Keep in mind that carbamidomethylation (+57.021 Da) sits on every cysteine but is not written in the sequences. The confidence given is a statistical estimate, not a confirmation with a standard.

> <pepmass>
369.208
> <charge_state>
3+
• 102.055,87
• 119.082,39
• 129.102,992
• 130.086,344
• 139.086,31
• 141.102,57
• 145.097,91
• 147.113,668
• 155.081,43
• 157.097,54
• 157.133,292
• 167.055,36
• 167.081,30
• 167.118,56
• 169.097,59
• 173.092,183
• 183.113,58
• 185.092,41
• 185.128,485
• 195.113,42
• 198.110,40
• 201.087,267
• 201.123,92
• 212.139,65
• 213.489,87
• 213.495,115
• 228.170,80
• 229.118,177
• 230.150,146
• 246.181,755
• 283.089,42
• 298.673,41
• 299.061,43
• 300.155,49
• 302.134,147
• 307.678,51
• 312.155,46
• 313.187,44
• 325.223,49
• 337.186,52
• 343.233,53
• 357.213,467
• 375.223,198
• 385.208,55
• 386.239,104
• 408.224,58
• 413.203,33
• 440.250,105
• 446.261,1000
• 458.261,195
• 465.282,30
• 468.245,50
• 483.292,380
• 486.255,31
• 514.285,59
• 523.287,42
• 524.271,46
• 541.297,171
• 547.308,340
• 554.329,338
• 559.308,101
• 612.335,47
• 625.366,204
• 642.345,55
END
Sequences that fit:
#1 TKLDTTAEVK (confidence 99%)
Formula: C47H84N12O18
Intensity explained: 68%
Bonds covered: 8 of 9
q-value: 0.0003
From protein: Large ribosomal subunit protein uL22 (rplV, P73315)
Location: 2-11
Precursor neutral mass: 1104.602 Da
Residues the ladder does not order: T1-K2
Assignments: y1 (147.11), y2 (246.18), y3 (375.22), y4 (446.26), y5 (547.31), b2 (230.15), b3 (343.23), b4 (458.26), b5 (559.31), y1-H2O (129.10), y1-NH3 (130.09), y2-H2O (228.17), y3-H2O (357.21), b2-H2O (212.14), b3-H2O (325.22), b4-H2O (440.25), b5-H2O (541.30), b6-H2O (642.35), internal-TA-CO (145.10), internal-TA-H2O (155.08), internal-TA (173.09), internal-AE (201.09), internal-LD-CO (201.12), internal-LD (229.12), internal-AEV (300.16), internal-TAE (302.13), immonium E (102.06)

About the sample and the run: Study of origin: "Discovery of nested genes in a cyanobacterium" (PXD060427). This one is from Synechocystis sp. PCC 6803. The sample: strain: PCC 6803; material: cells; genotype: wild type with plasmid pVZ322S expressing Slr1079-3xFLAG; treatment: bait: Slr1079-3xFLAG; time: 24 h after rhamnose induction; medium: CD medium (high-density cultivation); extract: anti-FLAG co-immunoprecipitation eluate. Digestion of the proteins employed trypsin. The instrument in this experiment was Q Exactive HF. These are deconvoluted peaks, so an ion of higher charge, the precursor included, can appear at its 1+ m/z.